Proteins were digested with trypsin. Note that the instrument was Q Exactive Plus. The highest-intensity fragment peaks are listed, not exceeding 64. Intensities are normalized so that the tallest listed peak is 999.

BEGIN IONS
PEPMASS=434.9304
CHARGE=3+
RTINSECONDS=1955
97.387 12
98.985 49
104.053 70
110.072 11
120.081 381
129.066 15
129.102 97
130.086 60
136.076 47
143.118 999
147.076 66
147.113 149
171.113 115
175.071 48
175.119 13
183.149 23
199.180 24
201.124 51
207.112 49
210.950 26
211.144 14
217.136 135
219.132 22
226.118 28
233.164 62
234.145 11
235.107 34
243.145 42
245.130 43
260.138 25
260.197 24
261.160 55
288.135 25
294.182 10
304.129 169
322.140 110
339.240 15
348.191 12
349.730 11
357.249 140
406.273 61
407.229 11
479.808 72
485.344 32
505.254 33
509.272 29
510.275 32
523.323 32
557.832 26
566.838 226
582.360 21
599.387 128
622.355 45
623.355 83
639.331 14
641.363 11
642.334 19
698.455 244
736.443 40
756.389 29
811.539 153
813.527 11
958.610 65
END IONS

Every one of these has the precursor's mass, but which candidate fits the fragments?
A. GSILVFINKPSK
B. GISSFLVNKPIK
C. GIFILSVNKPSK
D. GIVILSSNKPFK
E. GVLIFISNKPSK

B: GISSFLVNKPIK.

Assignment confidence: confident, 99%
Assigned peaks: 147.113 y1 | 260.197 y2 | 357.249 y3 | 485.344 y4 | 599.387 y5 | 698.455 y6 | 349.730 y6(2+) | 811.539 y7 | 406.273 y7(2+) | 958.610 y8 | 479.808 y8(2+) | 523.323 y9(2+) | 566.838 y10(2+) | 171.113 b2 | 129.102 y1-H2O | 130.086 y1-NH3 | 339.240 y3-H2O | 582.360 y5-NH3 | 557.832 y10-H2O(2+) | 143.118 a2 | 147.076 SS-CO internal | 175.071 SS internal | 183.149 PI-CO internal | 201.124 IS internal | 207.112 SF-CO internal | 211.144 PI internal | 233.164 FL-CO internal | 235.107 SF internal | 243.145 NK internal | 261.160 FL internal | 304.129 SSF-H2O internal | 322.140 SSF internal | 348.191 SFL internal | 120.081 imm(F)